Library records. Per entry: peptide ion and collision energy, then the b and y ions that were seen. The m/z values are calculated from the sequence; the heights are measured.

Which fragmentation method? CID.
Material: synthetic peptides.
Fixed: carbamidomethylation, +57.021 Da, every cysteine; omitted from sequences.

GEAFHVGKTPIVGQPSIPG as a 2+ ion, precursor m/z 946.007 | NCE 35
470.261 : 50 = y5+, 542.236 : 30 = b5+, 597.348 : 30 = y12++, 641.304 : 110 = b6+
655.341 : 10 = y7+, 675.393 : 20 = y14++, 698.326 : 20 = b7+, 711.380 : 120 = b14++
743.922 : 20 = y15++, 754.409 : 30 = y8+, 759.907 : 20 = b15++, 803.423 : 80 = b16++
826.421 : 40 = b8+, 852.975 : 60 = y17++, 859.965 : 1000 = b17++, 908.491 : 50 = b18++
927.468 : 80 = b9+, 964.546 : 30 = y10+, 1065.594 : 20 = y11+, 1137.605 : 70 = b11+
1236.674 : 150 = b12+, 1250.710 : 80 = y13+, 1293.695 : 20 = b13+, 1349.779 : 30 = y14+
1421.754 : 190 = b14+, 1718.922 : 20 = b17+

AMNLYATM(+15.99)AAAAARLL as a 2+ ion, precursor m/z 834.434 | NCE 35
245.186 : 23 = y2+, 317.128 : 45 = b3+, 401.287 : 659 = y3+, 430.212 : 68 = b4+
472.324 : 489 = y4+, 538.300 : 23 = y11++, 543.361 : 523 = y5+, 593.275 : 125 = b5+
614.398 : 557 = y6+, 619.832 : 91 = y12++, 664.312 : 148 = b6+, 676.374 : 114 = y13++
685.436 : 273 = y7+, 712.345 : 795 = b14++, 733.395 : 136 = y14++, 756.473 : 227 = y8+
765.360 : 57 = b7+, 768.887 : 1000 = b15++, 798.915 : 114 = y15++, 903.508 : 114 = y9+
912.395 : 114 = b8+, 983.432 : 136 = b9+, 1004.556 : 295 = y10+, 1054.470 : 375 = b10+
1075.593 : 295 = y11+, 1125.507 : 386 = b11+, 1196.544 : 477 = b12+, 1238.656 : 216 = y12+
1267.581 : 511 = b13+, 1351.740 : 45 = y13+, 1423.682 : 114 = b14+

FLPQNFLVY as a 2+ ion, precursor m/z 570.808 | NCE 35
182.081 : 320 = y1+, 261.160 : 60 = b2+, 281.150 : 110 = y2+, 358.213 : 30 = b3+
394.234 : 190 = y3+, 486.271 : 220 = b4+, 541.302 : 70 = y4+, 600.314 : 90 = b5+
655.345 : 40 = y5+, 747.382 : 330 = b6+, 783.404 : 20 = y6+, 860.466 : 330 = b7+
880.456 : 30 = y7+, 959.535 : 1000 = b8+

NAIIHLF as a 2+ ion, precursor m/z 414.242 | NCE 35
166.086 : 75 = y1+, 186.087 : 275 = b2+, 279.170 : 50 = y2+, 299.171 : 725 = b3+
331.703 : 50 = b6++, 357.221 : 25 = y6++, 529.313 : 1000 = y4+, 642.397 : 700 = y5+
662.398 : 75 = b6+

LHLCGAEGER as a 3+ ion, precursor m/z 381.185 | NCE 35
175.119 : 80 = y1+, 181.095 : 20 = y3++, 245.616 : 90 = y4++, 251.150 : 60 = b2+
262.636 : 20 = b4++, 281.135 : 60 = y5++, 291.147 : 60 = b5++, 304.162 : 120 = y2+
309.646 : 70 = y6++, 326.665 : 1000 = b6++, 361.183 : 720 = y3+, 364.234 : 70 = b3+
389.661 : 30 = y7++, 391.187 : 350 = b7++, 419.697 : 60 = b8++, 446.203 : 50 = y8++
484.219 : 20 = b9++, 490.226 : 700 = y4+, 514.733 : 40 = y9++, 524.265 : 70 = b4+
561.263 : 30 = y5+, 581.286 : 80 = b5+, 618.284 : 20 = y6+, 652.324 : 190 = b6+
781.366 : 10 = b7+

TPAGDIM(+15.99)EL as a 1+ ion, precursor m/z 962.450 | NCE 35
408.180 : 180 = y3+, 442.193 : 290 = b5+, 521.264 : 120 = y4+, 555.277 : 560 = b6+
636.291 : 40 = y5+, 693.312 : 210 = y6+, 702.313 : 210 = b7+, 764.349 : 300 = y7+
831.355 : 1000 = b8+, 861.402 : 240 = y8+

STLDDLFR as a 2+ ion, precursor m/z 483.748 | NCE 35
175.119 : 70 = y1+, 189.087 : 220 = b2+, 302.171 : 30 = b3+, 322.187 : 130 = y2+
389.708 : 210 = y6++, 417.198 : 90 = b4+, 435.271 : 100 = y3+, 440.232 : 110 = y7++
532.225 : 50 = b5+, 550.298 : 160 = y4+, 645.309 : 50 = b6+, 665.325 : 530 = y5+
778.409 : 1000 = y6+, 792.377 : 60 = b7+

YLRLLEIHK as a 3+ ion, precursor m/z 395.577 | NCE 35
147.113 : 105 = y1+, 199.132 : 118 = y3++, 217.132 : 13 = b3++, 263.653 : 39 = y4++
273.674 : 66 = b4++, 277.155 : 171 = b2+, 284.172 : 66 = y2+, 320.195 : 39 = y5++
330.216 : 276 = b5++, 376.737 : 26 = y6++, 433.256 : 105 = b3+, 454.787 : 1000 = y7++
511.329 : 947 = y8++, 519.808 : 276 = b8++, 526.298 : 460 = y4+, 546.340 : 118 = b4+
639.382 : 39 = y5+, 659.424 : 118 = b5+, 788.466 : 92 = b6+, 901.551 : 79 = b7+

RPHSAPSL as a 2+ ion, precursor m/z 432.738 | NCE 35
219.134 : 40 = y2+, 254.161 : 960 = b2+, 275.148 : 40 = b5++, 316.187 : 890 = y3+
323.675 : 110 = b6++, 367.191 : 380 = b7++, 387.224 : 90 = y4+, 391.220 : 110 = b3+
474.256 : 30 = y5+, 478.252 : 80 = b4+, 549.289 : 1000 = b5+, 611.315 : 620 = y6+
733.374 : 60 = b7+

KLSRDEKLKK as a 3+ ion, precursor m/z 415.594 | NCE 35
147.113 : 91 = y1+, 242.186 : 61 = b2+, 300.677 : 61 = b5++, 323.218 : 151 = y5++
388.292 : 61 = y3+, 485.788 : 151 = b8++, 502.298 : 212 = y8++, 549.835 : 818 = b9++
558.840 : 1000 = y9++, 600.346 : 91 = b5+, 645.429 : 30 = y5+

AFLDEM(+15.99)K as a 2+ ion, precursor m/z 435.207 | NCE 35
219.113 : 470 = b2+, 294.148 : 30 = y2+, 326.155 : 50 = y5++, 332.197 : 100 = b3+
399.689 : 110 = y6++, 423.191 : 40 = y3+, 447.224 : 20 = b4+, 538.218 : 360 = y4+
576.266 : 10 = b5+, 651.302 : 1000 = y5+, 723.302 : 20 = b6+, 798.370 : 20 = y6+

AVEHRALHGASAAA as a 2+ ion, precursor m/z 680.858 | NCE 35
437.214 : 10 = b4+, 447.220 : 30 = y6+, 457.751 : 70 = b8++, 486.262 : 100 = b9++
521.781 : 210 = b10++, 531.284 : 130 = y11++, 565.297 : 260 = b11++, 584.279 : 190 = y7+
593.315 : 50 = b5+, 595.805 : 40 = y12++, 600.815 : 480 = b12++, 636.334 : 1000 = b13++
645.339 : 60 = y13++, 664.353 : 30 = b6+, 697.363 : 20 = y8+, 768.400 : 30 = y9+
777.437 : 170 = b7+, 914.495 : 270 = b8+, 924.501 : 20 = y10+, 971.517 : 30 = b9+
1042.554 : 40 = b10+, 1061.560 : 20 = y11+

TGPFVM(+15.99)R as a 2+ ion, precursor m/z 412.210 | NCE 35
159.076 : 30 = b2+, 175.119 : 30 = y1+, 322.154 : 40 = y2+, 333.176 : 1000 = y5++
361.686 : 90 = y6++, 403.198 : 180 = b4+, 421.223 : 40 = y3+, 502.266 : 20 = b5+
568.291 : 40 = y4+, 649.301 : 10 = b6+, 665.344 : 70 = y5+